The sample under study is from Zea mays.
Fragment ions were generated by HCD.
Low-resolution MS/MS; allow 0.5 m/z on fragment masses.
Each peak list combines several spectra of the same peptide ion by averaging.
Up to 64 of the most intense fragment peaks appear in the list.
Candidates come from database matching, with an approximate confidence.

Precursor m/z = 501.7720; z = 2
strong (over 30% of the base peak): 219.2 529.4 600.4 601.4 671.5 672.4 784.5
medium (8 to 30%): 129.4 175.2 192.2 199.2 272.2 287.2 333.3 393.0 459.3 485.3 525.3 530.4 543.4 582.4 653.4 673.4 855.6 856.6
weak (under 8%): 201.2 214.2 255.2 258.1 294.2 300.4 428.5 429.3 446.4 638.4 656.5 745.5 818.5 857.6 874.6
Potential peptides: {"FALAAASSHK": "99%"}
Chemical formula: C45H71N13O13; Explained intensity: 61%; Bonds covered: 6 of 9; Residues the ladder does not order: A6-H9
Interpreted peaks:
ion	m/z
b2-18	201.2
b2	219.2
y8^2	393.0
y9^2	428.5
a5	446.4
y5	529.4
y6-18	582.4
y6	600.4
y6 M+1	601.4
y7-18	653.4
y7	671.5
y8	784.5
y9	855.6
b9	856.6
b9 M+1	857.6